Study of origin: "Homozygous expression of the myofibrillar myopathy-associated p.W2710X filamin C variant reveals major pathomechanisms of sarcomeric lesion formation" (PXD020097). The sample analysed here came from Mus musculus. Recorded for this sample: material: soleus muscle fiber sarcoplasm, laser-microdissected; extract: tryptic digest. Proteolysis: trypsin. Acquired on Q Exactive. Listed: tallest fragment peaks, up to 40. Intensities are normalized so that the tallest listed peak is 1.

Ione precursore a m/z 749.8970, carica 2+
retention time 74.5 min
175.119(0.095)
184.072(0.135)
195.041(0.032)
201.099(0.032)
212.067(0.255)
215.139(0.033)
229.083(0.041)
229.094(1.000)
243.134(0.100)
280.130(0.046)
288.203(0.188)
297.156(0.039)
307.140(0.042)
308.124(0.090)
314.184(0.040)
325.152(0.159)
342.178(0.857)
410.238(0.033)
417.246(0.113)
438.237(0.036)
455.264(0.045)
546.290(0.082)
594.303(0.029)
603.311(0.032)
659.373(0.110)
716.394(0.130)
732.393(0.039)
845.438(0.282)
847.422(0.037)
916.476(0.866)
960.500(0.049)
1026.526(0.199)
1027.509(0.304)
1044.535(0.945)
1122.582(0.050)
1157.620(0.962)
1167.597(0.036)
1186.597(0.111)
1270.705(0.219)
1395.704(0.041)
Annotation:
175.119	y1
201.099	a2
212.067	b2-NH3
215.139	int LE-CO
229.094	b2
243.134	int LE
288.203	y2
314.184	a3
325.152	b3-NH3
342.178	b3
417.246	y3
438.237	b4-NH3
455.264	b4
546.290	y4
659.373	y5
845.438	y6
916.476	y7
1026.526	y8-H2O
1027.509	y8-NH3
1044.535	y8
1157.620	y9
1270.705	y10
Candidates, best first:
- NNLLQAE[+57.0215]LEELR, 40%
- NNLLQAELE[+57.0215]ELR, 35%
- none of these, 25%
The peaks do not settle the modification site.